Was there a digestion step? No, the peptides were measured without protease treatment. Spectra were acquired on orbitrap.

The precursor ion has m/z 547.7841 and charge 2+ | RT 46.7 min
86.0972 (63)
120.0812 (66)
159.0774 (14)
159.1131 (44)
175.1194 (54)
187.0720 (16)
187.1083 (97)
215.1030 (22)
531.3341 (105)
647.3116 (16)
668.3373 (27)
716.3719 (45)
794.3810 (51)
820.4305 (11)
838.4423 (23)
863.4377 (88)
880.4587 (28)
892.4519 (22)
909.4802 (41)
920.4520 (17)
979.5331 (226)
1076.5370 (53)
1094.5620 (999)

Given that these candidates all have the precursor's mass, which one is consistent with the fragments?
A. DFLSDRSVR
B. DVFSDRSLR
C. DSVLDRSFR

Which one? B, DVFSDRSLR.

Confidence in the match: 98%
Fragment ions: {"imm(L/I)": 86.10, "imm(F)": 120.08, "y1+": 175.12, "a2+": 187.11, "b2+": 215.10, "y4+": 531.33, "y6-NH3+": 716.37, "y7-NH3+": 863.44, "y7+": 880.46, "a8+": 892.45, "b8+": 920.45, "y8+": 979.53, "p+": 1094.56}